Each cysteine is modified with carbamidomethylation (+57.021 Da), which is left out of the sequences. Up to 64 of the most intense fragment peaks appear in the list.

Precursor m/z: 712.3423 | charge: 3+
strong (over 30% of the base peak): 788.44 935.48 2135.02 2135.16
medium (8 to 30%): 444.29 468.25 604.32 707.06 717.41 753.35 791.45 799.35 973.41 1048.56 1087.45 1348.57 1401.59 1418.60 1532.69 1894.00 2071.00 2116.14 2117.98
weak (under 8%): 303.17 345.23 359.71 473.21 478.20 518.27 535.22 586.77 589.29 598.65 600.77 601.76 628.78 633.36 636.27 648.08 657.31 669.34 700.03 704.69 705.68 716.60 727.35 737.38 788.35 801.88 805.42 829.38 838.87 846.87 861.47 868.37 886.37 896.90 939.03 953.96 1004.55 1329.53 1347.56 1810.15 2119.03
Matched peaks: y3 +LGR = 345.23, y4 +V = 444.29, y5 +C = 604.32, y6 +I = 717.41, y7 +A = 788.44, y8 +M(+15.99) = 935.48, y8^2 = 468.25, y9 +L = 1048.56, b4 = 473.21, b5 +Y = 636.27, b6 +Y = 799.35, b7 +S = 886.37, b8 +S = 973.41, b9 +N = 1087.45, b10^2 +L = 600.77, b11 +M(+15.99) = 1347.56, b12 +A = 1418.60, b7-H2O = 868.37, b8-H2O^2 = 478.20, b9-H2O^2 = 535.22, b11-H2O = 1329.53, b12-NH3 = 1401.59, parent = 2135.02
Top hit: FHSTYYSSNLM(+15.99)AICVLGR, probability 99%
Error: +3.5 ppm
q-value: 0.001
Organism: Mus musculus
Neutral mass: 2134.005 Da
Order not shown by the fragments: F1-T4, L16-R18

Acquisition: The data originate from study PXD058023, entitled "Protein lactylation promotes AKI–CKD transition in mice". The sample comes from Mus musculus. Sample details: material: kidney. Digestion was done with trypsin. Recorded on timsTOF Pro. The software merged each recognised isotope cluster into one peak at charge 1.